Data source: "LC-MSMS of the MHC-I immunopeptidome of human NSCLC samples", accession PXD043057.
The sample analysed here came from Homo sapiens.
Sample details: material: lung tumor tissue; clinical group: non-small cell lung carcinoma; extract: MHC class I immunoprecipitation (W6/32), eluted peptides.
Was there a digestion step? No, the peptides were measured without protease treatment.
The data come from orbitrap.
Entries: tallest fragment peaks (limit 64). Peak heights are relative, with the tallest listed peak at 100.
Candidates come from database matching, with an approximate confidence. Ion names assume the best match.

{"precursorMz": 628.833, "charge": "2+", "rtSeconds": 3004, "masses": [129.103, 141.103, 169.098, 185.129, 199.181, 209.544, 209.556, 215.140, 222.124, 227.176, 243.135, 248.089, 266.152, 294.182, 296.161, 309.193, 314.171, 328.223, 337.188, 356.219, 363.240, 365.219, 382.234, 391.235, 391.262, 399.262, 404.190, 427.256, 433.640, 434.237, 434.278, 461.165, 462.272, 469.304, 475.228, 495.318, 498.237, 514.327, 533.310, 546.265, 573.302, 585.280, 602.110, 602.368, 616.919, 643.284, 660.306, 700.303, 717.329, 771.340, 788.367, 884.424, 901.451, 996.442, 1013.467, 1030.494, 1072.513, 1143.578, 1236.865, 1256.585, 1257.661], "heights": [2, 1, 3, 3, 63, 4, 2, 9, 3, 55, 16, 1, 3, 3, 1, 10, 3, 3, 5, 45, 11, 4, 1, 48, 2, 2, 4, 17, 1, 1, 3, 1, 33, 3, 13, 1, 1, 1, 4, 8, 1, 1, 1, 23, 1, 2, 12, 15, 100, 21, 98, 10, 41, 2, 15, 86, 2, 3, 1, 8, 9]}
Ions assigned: internal-LA (185.129); a2 (199.181); internal-LE-CO (215.140); b2 (227.176); internal-LE (243.135); y2 (248.089); internal-ELA-H2O (296.161); internal-ELA (314.171); a3 (328.223); b3 (356.219); y3 (404.190); internal-LELA (427.256); b4 (469.304); y4 (475.228); y5 (546.265); y6-NH3 (643.284); y6 (660.306); y7-NH3 (700.303); y7 (717.329); y8-NH3 (771.340); y8 (788.367); y9-NH3 (884.424); y9 (901.451); y10-NH3 (1013.467); y10 (1030.494); y11 (1143.578)
Shortlist:
* ILELAGNAARDN [99%]
Modifications: none | Elemental formula: C52H89N17O19 | Theoretical neutral mass: 1255.6521 Da | Bonds covered: 10 of 11